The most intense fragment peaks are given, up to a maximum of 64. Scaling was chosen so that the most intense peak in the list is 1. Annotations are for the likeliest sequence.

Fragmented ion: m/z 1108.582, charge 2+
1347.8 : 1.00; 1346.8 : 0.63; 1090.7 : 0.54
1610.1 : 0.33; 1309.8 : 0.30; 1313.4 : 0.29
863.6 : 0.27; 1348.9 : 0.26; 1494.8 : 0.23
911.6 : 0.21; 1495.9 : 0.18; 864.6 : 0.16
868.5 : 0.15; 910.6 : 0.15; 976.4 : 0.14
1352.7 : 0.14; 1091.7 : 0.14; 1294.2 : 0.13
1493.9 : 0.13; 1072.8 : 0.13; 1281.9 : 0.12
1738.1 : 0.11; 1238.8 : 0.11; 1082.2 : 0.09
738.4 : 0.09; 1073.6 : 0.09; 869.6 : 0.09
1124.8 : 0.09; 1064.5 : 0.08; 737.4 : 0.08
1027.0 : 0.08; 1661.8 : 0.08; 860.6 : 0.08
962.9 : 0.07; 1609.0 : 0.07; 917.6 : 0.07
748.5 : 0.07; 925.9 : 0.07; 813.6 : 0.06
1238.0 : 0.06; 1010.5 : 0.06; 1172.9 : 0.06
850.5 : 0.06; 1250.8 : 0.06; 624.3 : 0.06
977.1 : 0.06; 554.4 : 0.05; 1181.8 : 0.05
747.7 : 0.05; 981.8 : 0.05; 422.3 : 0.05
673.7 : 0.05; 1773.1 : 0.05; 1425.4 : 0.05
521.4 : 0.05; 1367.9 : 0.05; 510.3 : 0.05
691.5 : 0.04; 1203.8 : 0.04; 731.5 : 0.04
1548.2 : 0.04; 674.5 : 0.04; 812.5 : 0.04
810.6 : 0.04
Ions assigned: y3 = 422.3, y4 = 521.4, y6-NH3 = 731.5, y14-H2O 2+ = 860.6, y7 = 911.6, y9 = 1124.8, y10 = 1238.8, y11 = 1309.8, y12 = 1495.9, y13 = 1610.1, y14 = 1738.1
Best candidate: YTTIQNWANNVYNLVTK[+8.0142]R[+10.0083] [0.99]
Bonds covered: 9 of 17
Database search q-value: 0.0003
Species: Staphylococcus aureus
Precursor neutral mass: 2215.149 Da

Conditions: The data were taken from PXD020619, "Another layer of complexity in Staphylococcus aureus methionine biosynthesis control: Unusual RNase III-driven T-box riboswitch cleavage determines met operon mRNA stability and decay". The sample derives from Staphylococcus aureus subsp. aureus str. Newman. The sample: strain: Newman; material: cells; medium: chemically defined medium without methionine; treatment: methionine addition after methionine deprivation; dose: 10 mM methionine. The protease used was trypsin. Low-resolution MS/MS; allow 0.5 m/z on fragment masses.